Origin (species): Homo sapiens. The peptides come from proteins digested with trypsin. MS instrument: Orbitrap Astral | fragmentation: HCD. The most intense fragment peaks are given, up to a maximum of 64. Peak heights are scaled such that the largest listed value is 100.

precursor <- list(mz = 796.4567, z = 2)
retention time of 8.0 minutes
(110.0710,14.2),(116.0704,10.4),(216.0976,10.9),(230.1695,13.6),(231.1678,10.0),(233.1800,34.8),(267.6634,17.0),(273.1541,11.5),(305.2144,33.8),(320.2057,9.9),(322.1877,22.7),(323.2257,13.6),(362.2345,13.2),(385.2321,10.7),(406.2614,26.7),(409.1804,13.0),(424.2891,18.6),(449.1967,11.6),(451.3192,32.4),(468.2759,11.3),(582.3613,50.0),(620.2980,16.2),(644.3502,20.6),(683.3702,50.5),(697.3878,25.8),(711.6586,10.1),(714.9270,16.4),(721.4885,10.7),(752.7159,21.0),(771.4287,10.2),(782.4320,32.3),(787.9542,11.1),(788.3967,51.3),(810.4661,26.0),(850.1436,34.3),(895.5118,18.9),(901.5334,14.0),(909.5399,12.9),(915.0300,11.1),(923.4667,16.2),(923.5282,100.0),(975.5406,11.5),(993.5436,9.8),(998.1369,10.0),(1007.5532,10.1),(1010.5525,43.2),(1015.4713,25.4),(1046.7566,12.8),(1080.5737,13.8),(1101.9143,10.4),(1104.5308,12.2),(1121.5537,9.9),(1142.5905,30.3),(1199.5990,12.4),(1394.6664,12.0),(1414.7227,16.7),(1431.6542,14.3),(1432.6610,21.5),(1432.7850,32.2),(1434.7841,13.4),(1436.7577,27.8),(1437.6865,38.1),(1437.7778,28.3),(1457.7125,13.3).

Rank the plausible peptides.
(+304.21)-TYNVLDMK(+304.21)
Assignment confidence: 99%

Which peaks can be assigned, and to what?
305.2144: tag ion, 406.2614: b1, 451.3192: y1, 582.3613: y2, 683.3702: b3, 697.3878: y3, 782.4320: b4, 787.9542: precursor-17^2+, 810.4661: y4, 895.5118: b5, 909.5399: y5, 1010.5525: b6

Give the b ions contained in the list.
b1, b3, b4, b5 and b6.

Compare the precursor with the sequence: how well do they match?
The computed m/z is 796.4541; the error is therefore +3.3 ppm.

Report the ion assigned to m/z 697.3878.
The ion at m/z 697.3878 is y3, corresponding to the last 3 residues (DMK), charge 1+.

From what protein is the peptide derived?
Complement C4-A (C4A, P0C0L4), residues 1383 to 1390 (shared; other genes: 1).